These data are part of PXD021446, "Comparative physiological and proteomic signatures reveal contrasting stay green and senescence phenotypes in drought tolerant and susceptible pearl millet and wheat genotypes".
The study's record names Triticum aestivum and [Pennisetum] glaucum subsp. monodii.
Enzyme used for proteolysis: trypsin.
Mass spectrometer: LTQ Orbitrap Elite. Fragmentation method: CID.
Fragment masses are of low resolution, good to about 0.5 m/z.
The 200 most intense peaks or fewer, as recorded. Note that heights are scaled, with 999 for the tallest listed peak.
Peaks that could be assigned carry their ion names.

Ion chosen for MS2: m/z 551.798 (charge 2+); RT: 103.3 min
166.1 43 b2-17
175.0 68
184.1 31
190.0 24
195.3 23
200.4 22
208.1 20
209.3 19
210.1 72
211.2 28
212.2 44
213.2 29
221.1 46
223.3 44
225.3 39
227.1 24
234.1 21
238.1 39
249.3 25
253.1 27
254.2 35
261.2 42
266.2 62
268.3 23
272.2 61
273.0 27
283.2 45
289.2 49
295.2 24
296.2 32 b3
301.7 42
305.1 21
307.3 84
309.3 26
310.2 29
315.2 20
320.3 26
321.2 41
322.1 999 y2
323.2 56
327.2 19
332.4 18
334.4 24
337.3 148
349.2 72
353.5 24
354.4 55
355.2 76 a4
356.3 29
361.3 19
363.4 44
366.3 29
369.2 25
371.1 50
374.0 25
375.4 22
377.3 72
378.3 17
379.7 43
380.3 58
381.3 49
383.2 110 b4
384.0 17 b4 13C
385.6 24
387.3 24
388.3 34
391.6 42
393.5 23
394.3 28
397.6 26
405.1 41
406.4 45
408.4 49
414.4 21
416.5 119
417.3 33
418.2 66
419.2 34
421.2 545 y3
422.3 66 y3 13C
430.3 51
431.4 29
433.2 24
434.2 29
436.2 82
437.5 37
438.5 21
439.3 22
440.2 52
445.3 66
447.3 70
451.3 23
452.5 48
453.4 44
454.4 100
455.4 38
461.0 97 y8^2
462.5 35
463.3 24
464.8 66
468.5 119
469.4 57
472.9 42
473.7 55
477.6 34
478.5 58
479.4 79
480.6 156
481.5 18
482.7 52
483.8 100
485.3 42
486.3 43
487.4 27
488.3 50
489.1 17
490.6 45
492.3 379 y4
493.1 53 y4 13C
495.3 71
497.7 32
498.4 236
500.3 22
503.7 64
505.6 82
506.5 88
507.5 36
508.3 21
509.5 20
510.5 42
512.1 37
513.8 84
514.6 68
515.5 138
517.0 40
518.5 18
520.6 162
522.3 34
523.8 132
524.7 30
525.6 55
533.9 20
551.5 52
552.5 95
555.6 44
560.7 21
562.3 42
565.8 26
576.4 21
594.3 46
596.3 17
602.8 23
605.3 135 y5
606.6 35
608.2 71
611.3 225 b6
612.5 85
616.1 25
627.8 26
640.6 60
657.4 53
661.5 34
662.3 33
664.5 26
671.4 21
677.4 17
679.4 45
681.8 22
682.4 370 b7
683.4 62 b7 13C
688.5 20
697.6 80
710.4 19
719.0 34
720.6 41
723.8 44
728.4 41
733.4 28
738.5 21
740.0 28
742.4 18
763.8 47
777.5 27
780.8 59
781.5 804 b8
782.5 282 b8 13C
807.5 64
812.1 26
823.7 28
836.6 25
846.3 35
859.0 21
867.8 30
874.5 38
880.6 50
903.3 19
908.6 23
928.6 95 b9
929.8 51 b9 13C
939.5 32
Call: (pyro)-QALSDLAVFR (99%)
Modifications: cyclisation to pyroglutamate on the N-terminus
Chemical formula: C50H79N13O15
Monoisotopic mass: 1101.5819 Da
Matched intensity: 36%
Backbone bonds with an ion: 8 of 9